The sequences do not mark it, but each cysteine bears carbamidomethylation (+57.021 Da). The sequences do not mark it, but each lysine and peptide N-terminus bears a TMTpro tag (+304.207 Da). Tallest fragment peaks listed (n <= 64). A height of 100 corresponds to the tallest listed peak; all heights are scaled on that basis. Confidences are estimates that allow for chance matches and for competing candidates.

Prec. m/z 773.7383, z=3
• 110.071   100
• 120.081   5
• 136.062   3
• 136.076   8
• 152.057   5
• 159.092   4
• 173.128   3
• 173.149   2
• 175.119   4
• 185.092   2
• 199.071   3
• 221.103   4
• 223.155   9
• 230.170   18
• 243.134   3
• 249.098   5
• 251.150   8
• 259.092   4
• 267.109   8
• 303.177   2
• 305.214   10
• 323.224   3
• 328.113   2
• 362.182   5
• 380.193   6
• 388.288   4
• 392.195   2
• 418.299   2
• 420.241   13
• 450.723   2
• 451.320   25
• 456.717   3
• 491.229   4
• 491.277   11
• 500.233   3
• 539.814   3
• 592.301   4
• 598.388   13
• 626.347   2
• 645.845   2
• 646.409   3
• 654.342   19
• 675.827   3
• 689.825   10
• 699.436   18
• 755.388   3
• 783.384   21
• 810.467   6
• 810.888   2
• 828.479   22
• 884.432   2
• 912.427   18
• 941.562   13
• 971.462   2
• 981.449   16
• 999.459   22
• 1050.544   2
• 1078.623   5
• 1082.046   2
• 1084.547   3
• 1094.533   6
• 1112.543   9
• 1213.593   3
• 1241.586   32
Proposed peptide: N[Deamidated]AYEESLEHLETFK
Chance of being right: 99%
Competing matches: none found
Modifications: deamidation on N1 | Molecular formula: C92[13C]14H161N19[15N]4O34 | Monoisotopic mass: 2318.1927 Da | Precursor error: +0.1 ppm | Explained intensity: 84% | Bonds covered: 13 of 13 | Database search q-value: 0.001 | Order not shown by the fragments: none
Peaks accounted for: 110.071 (immonium H), 120.081 (immonium F), 136.076 (immonium Y), 223.155 (HL-28 internal), 243.134 (LE internal), 249.098 (EH-18 internal), 251.150 (HL internal), 259.092 (EE internal), 267.109 (EH internal), 305.214 (tag ion), 362.182 (LEH-18 internal), 380.193 (LEH internal), 420.241 (b1), 451.320 (y1), 491.277 (b2), 539.814 (y6(2+)), 598.388 (y2), 626.347 (a3), 654.342 (b3), 689.825 (b9(2+)), 699.436 (y3), 755.388 (a4), 783.384 (b4), 810.467 (y4-18), 810.888 (b11(2+)), 828.479 (y4), 884.432 (a5), 912.427 (b5), 941.562 (y5), 971.462 (a6), 981.449 (b6-18), 999.459 (b6), 1078.623 (y6), 1084.547 (a7), 1094.533 (b7-18), 1112.543 (b7), 1213.593 (a8), 1241.586 (b8)

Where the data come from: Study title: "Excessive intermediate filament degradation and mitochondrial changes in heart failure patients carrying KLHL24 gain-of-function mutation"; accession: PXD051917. The sample was obtained from Homo sapiens. The protease used was trypsin. Fragment spectra were generated by HCD and measured on Orbitrap Exploris 480.